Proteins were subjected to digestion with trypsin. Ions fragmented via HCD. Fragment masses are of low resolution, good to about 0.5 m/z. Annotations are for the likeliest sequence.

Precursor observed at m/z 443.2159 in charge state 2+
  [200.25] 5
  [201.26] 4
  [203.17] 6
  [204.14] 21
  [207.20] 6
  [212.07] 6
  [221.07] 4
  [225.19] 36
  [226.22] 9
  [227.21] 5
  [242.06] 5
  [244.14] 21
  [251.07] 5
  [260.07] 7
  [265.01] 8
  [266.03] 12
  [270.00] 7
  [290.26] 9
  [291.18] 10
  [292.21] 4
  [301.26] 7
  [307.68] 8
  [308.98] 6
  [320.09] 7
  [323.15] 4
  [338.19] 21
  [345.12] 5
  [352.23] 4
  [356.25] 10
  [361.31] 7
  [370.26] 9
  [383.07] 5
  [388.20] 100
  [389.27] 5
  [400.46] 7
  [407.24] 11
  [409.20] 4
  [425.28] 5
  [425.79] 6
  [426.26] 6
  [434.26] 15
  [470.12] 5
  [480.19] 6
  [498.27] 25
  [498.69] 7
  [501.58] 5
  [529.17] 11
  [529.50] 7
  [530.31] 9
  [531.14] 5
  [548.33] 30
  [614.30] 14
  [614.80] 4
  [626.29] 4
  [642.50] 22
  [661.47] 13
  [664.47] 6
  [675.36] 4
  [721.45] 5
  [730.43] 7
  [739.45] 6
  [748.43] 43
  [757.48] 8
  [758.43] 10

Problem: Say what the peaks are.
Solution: 204.14 y2, 291.18 y3, 388.20 y4, 548.33 y5, 661.47 y6, 748.43 y7, 225.19 b2, 338.19 b3, 498.27 b4, 739.45 b7, 730.43 y7-18, 207.20 b2-18, 480.19 b4-18, 721.45 b7-18, 370.26 y4-18 or b7^2+, 434.26 precursor-18^2+, 389.27 y4 M+1

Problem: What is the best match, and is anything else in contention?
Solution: HSIC(cam)PSGK
Confidence in the match: near certain

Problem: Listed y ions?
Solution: y2, y3, y4, y5, y6 and y7.

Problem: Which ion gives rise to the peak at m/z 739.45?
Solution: That peak, m/z 739.45, is b7: the first 7 residues (HSICPSG), charge 1+.

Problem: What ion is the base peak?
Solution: You are looking at y4 at m/z 388.20, which corresponds to the last 4 residues (PSGK), charge 1+.

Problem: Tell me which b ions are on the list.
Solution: b2, b3, b4 and b7.